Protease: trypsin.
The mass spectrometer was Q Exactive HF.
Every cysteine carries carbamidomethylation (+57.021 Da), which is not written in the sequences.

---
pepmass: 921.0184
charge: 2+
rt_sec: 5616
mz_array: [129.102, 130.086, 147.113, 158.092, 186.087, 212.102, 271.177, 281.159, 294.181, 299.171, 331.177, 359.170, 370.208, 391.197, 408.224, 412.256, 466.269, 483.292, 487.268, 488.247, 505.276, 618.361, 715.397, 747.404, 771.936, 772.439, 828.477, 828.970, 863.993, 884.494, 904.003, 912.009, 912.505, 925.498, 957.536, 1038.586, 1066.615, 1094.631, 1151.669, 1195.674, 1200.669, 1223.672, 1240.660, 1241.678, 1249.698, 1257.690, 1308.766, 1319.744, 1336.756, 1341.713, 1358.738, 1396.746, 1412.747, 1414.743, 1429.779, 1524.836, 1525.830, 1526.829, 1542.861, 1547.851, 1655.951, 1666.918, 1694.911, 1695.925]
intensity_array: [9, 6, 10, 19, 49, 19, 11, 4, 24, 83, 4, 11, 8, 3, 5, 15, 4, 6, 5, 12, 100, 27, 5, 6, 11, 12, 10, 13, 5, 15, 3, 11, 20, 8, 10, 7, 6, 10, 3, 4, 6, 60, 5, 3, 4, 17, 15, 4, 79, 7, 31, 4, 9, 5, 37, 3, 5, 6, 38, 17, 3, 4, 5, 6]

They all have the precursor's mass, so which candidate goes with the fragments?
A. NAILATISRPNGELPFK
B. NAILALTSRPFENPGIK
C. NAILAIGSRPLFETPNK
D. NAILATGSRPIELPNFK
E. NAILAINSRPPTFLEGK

It's D: NAILATGSRPIELPNFK. b and y ions matched in the spectrum: 18 for A, 15 for B, 14 for C, 27 for D and 14 for E.

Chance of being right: 99%
Peaks accounted for: 147.113 y1, 294.181 y2, 408.224 y3, 505.276 y4, 618.361 y5, 747.404 y6, 957.536 y8, 1200.669 y10, 1257.690 y11, 1358.738 y12, 1429.779 y13, 715.397 y13++, 1542.861 y14, 771.936 y14++, 1655.951 y15, 828.477 y15++, 863.993 y16++, 186.087 b2, 299.171 b3, 412.256 b4, 483.292 b5, 884.494 b9, 1094.631 b11, 1223.672 b12, 1336.756 b13, 1547.851 b15, 1694.911 b16, 129.102 y1-H2O, 130.086 y1-NH3, 391.197 y3-NH3, 487.268 y4-H2O, 488.247 y4-NH3, 1240.660 y11-NH3, 1341.713 y12-NH3, 1412.747 y13-NH3, 1525.830 y14-NH3, 281.159 b3-H2O, 466.269 b5-NH3, 158.092 a2, 271.177 a3, 1195.674 a12, 1308.766 a13, 1666.918 a16, 912.009 parent-H2O++, 912.505 parent-NH3++, 212.102 internal PN, 359.170 internal PNF, 772.439 y14++ isotope, 1526.829 y14-NH3 isotope, 1695.925 b16 isotope